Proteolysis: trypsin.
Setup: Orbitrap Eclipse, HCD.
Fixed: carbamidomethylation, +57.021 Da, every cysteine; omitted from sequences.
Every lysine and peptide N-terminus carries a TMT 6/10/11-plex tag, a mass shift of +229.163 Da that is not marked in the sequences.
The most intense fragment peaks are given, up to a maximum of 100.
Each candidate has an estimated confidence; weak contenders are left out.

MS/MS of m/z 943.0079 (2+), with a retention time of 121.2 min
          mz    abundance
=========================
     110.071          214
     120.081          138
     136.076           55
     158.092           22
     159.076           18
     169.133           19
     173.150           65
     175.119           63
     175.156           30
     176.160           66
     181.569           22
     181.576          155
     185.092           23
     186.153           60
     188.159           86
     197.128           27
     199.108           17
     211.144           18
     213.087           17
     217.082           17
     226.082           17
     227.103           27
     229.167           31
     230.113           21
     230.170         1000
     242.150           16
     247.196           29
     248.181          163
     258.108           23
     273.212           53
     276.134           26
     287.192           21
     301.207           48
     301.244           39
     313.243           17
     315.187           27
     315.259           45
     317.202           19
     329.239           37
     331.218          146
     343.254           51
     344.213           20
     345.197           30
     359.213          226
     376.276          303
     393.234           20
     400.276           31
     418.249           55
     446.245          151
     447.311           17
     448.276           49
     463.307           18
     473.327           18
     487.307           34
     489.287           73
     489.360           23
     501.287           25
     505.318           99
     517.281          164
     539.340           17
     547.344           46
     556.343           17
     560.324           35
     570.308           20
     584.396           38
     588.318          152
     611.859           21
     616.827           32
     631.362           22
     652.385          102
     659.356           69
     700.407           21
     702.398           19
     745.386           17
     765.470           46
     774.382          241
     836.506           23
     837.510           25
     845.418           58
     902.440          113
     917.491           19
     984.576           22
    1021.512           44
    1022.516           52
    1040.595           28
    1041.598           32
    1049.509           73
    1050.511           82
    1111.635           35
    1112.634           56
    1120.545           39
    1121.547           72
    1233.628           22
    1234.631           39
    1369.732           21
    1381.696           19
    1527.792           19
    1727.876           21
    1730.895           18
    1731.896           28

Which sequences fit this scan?
ESAAADAGFALFEK
Reliability: secure

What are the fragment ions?
- imm(F), 120.081
- internal SAA, 230.113
- intact tag, 230.170
- internal AAD, 258.108
- internal AGF, 276.134
- a1, 331.218
- b1, 359.213
- y1, 376.276
- a2, 418.249
- b2, 446.245
- y2-H2O, 487.307
- a3, 489.287
- y2, 505.318
- b3, 517.281
- a4, 560.324
- b4-H2O, 570.308
- b4, 588.318
- a5, 631.362
- y3, 652.385
- b5, 659.356
- y4, 765.470
- b6, 774.382
- y5, 836.506
- b7, 845.418
- b8, 902.440
- a9, 1021.512
- a9 isotope, 1022.516
- y7, 1040.595
- y7 isotope, 1041.598
- b9, 1049.509
- b9 isotope, 1050.511
- y8, 1111.635
- b10, 1120.545
- b11, 1233.628

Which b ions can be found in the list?
b1, b2, b3, b4, b5, b6, b7, b8, b9, b10 and b11.

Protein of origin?
RNA-binding protein 5 (Rbm5, Q91YE7), residues 575 to 588.

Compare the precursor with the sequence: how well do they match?
Calculated m/z: 943.0090; error: -1.2 ppm.